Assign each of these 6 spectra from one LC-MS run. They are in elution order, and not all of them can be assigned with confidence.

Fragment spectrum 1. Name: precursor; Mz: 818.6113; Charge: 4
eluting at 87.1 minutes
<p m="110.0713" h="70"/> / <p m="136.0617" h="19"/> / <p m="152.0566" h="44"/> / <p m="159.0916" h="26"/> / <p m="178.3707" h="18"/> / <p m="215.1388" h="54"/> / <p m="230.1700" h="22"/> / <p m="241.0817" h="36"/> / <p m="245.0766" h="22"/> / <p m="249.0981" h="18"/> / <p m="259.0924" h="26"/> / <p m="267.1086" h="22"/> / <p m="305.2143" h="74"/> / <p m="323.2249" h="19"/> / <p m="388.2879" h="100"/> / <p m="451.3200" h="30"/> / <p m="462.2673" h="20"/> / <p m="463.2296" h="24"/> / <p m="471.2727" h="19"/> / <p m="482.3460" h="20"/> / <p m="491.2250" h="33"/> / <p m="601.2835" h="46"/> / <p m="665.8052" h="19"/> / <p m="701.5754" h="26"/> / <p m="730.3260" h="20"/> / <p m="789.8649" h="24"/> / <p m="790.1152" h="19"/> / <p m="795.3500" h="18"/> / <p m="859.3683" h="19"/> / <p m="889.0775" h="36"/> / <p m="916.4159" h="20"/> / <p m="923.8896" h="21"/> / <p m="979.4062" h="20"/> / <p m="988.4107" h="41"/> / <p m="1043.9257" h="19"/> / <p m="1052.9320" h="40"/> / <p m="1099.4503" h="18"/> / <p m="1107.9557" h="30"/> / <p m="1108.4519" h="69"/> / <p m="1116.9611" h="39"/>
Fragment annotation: nothing assigned
Hits: not identified

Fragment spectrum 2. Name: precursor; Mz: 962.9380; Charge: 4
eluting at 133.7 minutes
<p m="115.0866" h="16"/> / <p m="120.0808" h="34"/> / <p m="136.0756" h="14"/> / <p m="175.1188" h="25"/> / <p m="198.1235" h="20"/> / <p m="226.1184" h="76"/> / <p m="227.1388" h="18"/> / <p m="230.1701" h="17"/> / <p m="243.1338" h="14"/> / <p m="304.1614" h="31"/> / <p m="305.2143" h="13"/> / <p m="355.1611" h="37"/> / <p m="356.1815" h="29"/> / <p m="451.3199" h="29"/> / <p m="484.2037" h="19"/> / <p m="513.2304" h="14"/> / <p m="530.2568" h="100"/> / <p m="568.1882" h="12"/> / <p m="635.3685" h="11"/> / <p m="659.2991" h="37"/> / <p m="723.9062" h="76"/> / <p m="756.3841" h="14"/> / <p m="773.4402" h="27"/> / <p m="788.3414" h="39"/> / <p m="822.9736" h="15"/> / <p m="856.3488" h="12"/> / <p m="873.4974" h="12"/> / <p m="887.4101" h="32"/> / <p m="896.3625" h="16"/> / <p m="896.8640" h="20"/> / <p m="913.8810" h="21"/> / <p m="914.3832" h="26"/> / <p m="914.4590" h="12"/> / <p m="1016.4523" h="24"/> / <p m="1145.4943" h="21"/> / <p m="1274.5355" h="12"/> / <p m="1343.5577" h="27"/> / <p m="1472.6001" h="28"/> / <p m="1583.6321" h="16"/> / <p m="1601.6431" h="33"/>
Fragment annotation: 451.3199 (y(1)), 723.9062 (y(10)++), 773.4402 (y(11)++), 822.9736 (y(12)++), 873.4974 (y(13)++), 227.1388 (b(2)), 356.1815 (b(3)), 305.2143 (tag ion)
Hits:
* [Acetyl]-ALEAGDMEEGQLS[Phospho]DSDSDMTVVPSDRPLQMAK[TMTpro] (0.20)
* [Acetyl]-ALEAGDMEEGQLSDS[Phospho]DSDMTVVPSDRPLQMAK[TMTpro] (0.20)
* [Acetyl]-ALEAGDMEEGQLSDSDS[Phospho]DMTVVPSDRPLQMAK[TMTpro] (0.20)
* anything else (0.40)
The peaks do not settle the modification site.

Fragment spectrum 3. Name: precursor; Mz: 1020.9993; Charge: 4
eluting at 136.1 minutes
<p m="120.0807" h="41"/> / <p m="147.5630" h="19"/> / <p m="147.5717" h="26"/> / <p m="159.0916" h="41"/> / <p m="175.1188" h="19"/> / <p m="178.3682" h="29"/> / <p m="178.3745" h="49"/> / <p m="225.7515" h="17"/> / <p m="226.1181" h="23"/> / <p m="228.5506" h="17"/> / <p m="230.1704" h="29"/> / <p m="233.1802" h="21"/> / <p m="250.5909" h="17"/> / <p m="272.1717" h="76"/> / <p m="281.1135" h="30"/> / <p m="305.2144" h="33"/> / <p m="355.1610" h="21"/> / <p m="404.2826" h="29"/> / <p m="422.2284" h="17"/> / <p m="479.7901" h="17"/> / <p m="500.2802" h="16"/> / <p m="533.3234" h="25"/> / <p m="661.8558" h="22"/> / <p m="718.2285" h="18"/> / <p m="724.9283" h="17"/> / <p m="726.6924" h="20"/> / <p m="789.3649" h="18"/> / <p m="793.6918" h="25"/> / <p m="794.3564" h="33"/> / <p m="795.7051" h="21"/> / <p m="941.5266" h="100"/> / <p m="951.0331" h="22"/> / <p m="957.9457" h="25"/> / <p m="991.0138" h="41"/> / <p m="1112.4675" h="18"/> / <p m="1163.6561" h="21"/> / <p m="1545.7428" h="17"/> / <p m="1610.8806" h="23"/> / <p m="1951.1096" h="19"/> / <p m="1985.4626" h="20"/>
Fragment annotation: nothing assigned
Hits: no peptide assigned

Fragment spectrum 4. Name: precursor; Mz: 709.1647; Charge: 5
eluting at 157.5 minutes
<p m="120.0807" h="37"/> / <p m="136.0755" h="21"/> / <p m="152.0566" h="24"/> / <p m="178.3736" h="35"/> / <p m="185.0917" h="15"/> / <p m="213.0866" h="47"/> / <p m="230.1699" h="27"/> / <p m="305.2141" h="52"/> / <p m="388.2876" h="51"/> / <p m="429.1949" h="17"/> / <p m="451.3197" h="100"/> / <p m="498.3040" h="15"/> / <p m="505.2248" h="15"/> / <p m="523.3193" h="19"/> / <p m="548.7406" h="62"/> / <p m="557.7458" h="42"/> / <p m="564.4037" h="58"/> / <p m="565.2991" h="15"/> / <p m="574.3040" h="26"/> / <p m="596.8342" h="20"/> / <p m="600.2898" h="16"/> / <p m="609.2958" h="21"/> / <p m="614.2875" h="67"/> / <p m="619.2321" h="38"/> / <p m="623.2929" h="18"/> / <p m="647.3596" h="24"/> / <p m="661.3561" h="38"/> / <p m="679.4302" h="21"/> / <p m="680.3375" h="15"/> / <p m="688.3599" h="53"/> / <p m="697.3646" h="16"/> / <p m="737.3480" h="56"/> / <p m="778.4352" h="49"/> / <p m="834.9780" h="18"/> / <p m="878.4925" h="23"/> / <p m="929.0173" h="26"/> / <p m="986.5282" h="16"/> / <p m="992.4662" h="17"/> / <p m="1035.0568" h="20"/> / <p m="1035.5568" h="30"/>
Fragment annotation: 451.3197 (y(1)), 564.4037 (y(2)), 679.4302 (y(3)), 778.4352 (y(10)++), 834.9780 (y(11)++), 878.4925 (y(12)++), 929.0173 (y(13)++), 986.5282 (y(14)++), 1035.0568 (y(15)++), 429.1949 (b(5)++), 623.2929 (b(9)++), 737.3480 (b(11)++), 557.7458 (b(8)-H2O++), 574.3040 (b(9)-H3PO4++), 614.2875 (b(9)-H2O++), 688.3599 (b(11)-H3PO4++), 185.0917 (DP-CO internal), 213.0866 (DP internal), 498.3040 (LRDI internal), 136.0755 (immonium Y), 305.2141 (tag ion), 1035.5568 (y(15)++ isotope)
Hits:
* [TMTpro]-RGS[Phospho]GDTSSLIDPDTSLSELRDIYDLK[TMTpro] (0.70)
* [TMTpro]-RGSGDTS[Phospho]SLIDPDTSLSELRDIYDLK[TMTpro] (0.10)
* [TMTpro]-RGSGDT[Phospho]SSLIDPDTSLSELRDIYDLK[TMTpro] (0.05)
* anything else (0.15)
The peaks do not settle the modification site.

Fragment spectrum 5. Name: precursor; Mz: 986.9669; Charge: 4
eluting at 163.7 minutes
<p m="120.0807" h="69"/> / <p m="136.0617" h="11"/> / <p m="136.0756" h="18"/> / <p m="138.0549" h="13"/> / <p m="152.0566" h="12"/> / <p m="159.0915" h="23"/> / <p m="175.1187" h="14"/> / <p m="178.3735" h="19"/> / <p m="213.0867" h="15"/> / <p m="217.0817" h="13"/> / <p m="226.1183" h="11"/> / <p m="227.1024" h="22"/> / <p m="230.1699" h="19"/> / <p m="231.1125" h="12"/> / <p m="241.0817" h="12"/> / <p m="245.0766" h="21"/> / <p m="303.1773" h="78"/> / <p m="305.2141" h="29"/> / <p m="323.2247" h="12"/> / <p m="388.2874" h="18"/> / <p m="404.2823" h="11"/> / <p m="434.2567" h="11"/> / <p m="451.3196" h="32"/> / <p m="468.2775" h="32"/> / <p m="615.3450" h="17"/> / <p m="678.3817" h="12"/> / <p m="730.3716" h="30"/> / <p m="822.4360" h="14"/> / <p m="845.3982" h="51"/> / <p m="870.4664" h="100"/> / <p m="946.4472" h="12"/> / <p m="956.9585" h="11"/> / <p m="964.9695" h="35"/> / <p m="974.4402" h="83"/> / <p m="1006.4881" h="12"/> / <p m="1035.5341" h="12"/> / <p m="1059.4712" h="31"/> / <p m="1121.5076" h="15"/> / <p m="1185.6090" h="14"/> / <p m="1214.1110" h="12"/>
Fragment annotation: 175.1187 (y(1)), 303.1773 (y(2)), 870.4664 (y(7)), 1185.6090 (y(10)), 964.9695 (y(16)++), 468.2775 (b(1)), 615.3450 (b(2)), 730.3716 (b(3)), 845.3982 (b(4)), 974.4402 (b(5)), 1121.5076 (b(6)), 1006.4881 (y(17)-H3PO4++), 946.4472 (a(5)), 213.0867 (PD internal), 217.0817 (DE-CO internal), 245.0766 (DE internal), 120.0807 (immonium F), 136.0756 (immonium Y), 305.2141 (tag ion)
Hits:
* [TMTpro]-YFDDEFTAQSITIT[Phospho]PPDRYDSLDPLELDQR (0.80)
* anything else (0.20)

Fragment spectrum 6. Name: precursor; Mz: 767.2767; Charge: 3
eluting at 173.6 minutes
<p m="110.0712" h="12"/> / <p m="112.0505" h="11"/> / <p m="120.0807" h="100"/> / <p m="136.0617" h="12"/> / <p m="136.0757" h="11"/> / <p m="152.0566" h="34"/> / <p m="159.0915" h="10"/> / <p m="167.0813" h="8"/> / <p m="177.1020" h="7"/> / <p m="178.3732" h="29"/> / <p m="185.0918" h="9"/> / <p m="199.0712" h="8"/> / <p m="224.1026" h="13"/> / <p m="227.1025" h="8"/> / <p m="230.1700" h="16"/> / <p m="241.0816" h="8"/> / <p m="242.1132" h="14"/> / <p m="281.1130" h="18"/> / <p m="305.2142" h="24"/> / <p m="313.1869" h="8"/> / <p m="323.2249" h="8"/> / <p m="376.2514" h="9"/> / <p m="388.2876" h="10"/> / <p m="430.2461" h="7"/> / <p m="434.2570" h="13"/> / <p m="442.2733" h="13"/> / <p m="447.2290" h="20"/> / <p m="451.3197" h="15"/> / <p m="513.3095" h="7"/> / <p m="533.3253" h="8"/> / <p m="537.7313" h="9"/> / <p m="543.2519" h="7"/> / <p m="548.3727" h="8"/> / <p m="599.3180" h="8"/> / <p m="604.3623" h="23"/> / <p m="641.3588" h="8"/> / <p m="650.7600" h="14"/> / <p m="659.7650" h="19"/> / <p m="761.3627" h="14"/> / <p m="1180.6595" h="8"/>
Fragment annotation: nothing assigned
Hits: no reliable match

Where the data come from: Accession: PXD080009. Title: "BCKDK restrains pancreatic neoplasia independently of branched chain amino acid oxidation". Sample from Mus musculus. Mouse pancreas tissue from a KRAS G12D PanIN model was analysed to study the role of BCKDK and BCKDH complex loss in pancreatic neoplasia. Phosphopeptides were enriched and quantified with TMT 16-plex labelling. Conditions of this sample: material: pancreas tissue; extract: phosphopeptide enrichment (Fe-NTA). enzyme=trypsin. Instrument = Orbitrap Fusion Lumos; fragmentation = HCD.